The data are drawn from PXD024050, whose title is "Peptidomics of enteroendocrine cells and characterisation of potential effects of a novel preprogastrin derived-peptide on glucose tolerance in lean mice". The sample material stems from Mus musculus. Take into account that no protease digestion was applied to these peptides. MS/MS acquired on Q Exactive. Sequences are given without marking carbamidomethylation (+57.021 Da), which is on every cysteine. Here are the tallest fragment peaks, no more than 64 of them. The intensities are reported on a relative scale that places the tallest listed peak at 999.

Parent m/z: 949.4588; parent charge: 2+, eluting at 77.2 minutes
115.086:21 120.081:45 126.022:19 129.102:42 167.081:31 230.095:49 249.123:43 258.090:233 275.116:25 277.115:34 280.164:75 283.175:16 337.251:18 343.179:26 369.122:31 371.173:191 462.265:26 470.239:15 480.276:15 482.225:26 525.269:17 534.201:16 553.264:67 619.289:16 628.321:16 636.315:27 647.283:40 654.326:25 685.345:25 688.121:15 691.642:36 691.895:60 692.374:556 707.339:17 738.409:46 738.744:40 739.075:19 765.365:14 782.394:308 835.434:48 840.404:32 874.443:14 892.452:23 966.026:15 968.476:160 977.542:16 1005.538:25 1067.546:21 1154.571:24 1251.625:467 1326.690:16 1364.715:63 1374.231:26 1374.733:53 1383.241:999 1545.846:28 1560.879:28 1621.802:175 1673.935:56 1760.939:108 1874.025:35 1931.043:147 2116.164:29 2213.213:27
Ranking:
#1 FEPCLPSVWPGPCRPV: 0.99
Matched intensity: 34%
Taxon: Mus musculus
Precursor neutral mass: 1896.903 Da
Identified fragments:
115.086 21 ?
120.081 45 imm. F
126.022 19 ?
129.102 42 ?
167.081 31 ?
230.095 49 ?
249.123 43 a2
258.090 233 ?
275.116 25 ?
277.115 34 b2
280.164 75 ?
283.175 16 ?
337.251 18 ?
343.179 26 ?
369.122 31 ?
371.173 191 int(PCL)
462.265 26 ?
470.239 15 int(PSVW)
480.276 15 ?
482.225 26 ?
525.269 17 ?
534.201 16 b4
553.264 67 ?
619.289 16 a5
628.321 16 y5
636.315 27 ?
647.283 40 b5
654.326 25 int(PCLPSV)
685.345 25 y6
688.121 15 ?
691.642 36 ?
691.895 60 ?
692.374 556 ?
707.339 17 ?
738.409 46 ?
738.744 40 ?
739.075 19 ?
765.365 14 y7-NH3
782.394 308 y7
835.434 48 ?
840.404 32 ?
874.443 14 ?
892.452 23 ?
966.026 15 ?
968.476 160 y8
977.542 16 ?
1005.538 25 ?
1067.546 21 y9
1154.571 24 y10
1251.625 467 y11
1326.690 16 ?
1364.715 63 y12
1374.231 26 ?
1374.733 53 ?
1383.241 999 ?
1545.846 28 ?
1560.879 28 ?
1621.802 175 y14
1673.935 56 ?
1760.939 108 ?
1874.025 35 ?
1931.043 147 ?
2116.164 29 ?
2213.213 27 ?